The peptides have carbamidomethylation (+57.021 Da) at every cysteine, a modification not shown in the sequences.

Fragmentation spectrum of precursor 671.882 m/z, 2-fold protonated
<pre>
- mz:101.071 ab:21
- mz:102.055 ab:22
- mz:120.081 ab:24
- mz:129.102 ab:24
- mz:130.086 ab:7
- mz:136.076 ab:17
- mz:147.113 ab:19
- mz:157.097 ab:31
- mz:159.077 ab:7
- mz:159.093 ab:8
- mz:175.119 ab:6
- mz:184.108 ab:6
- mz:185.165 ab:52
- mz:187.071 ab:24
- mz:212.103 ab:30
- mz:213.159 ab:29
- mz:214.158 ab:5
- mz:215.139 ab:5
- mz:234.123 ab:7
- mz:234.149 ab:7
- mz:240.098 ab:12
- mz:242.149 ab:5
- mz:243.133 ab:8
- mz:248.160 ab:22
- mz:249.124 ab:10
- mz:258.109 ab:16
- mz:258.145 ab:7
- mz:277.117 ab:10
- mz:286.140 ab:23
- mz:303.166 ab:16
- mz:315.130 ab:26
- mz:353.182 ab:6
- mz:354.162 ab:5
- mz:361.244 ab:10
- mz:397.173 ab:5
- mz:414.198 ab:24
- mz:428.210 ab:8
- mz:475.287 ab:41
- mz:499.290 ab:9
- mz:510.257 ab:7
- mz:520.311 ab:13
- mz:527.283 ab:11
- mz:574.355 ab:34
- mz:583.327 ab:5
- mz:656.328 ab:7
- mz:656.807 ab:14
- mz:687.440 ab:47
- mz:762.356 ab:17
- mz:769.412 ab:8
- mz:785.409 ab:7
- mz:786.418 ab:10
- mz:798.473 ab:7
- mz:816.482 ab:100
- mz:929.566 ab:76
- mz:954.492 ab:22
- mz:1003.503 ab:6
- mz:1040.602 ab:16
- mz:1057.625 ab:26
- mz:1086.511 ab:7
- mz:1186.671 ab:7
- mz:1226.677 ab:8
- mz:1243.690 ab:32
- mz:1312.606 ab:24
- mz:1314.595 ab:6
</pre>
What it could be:
1) VGEQLELVNLTK (confidence 0.99)
Modified residues: none; Monoisotopic mass: 1341.7504 Da; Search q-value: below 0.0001; Measured neutral mass: 1341.749 Da
Fragment ions:
m/z 816.48: y7
m/z 929.57: y8
m/z 185.17: int(LV-28)
m/z 687.44: y6
m/z 475.29: y4
m/z 574.36: y5
m/z 1243.69: y11
m/z 157.10: b2
m/z 213.16: int(LV)
m/z 315.13: int(GEQ)
m/z 1057.63: y9
m/z 129.10: a2
m/z 414.20: b4
m/z 187.07: int(GE)
m/z 286.14: b3
m/z 102.06: Imm-E
m/z 248.16: y2
m/z 101.07: Imm-Q
m/z 147.11: y1
m/z 1040.60: y9-17
m/z 258.11: int(EQ)
m/z 520.31: y9-18^2
m/z 240.10: int(EQ-18)
m/z 527.28: b5
m/z 361.24: y3
m/z 499.29: a5
m/z 769.41: b7
m/z 243.13: int(LE)
m/z 798.47: y7-18
m/z 656.33: b6
m/z 1186.67: y10
m/z 159.08: int(GE-28)
m/z 510.26: b5-17
m/z 258.15: a3
m/z 130.09: y1-17
m/z 215.14: int(LT)
m/z 397.17: b4-17
m/z 242.15: int(QL)

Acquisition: Protease used: trypsin. The instrument was Orbitrap Exploris 480, and the fragmentation method was HCD.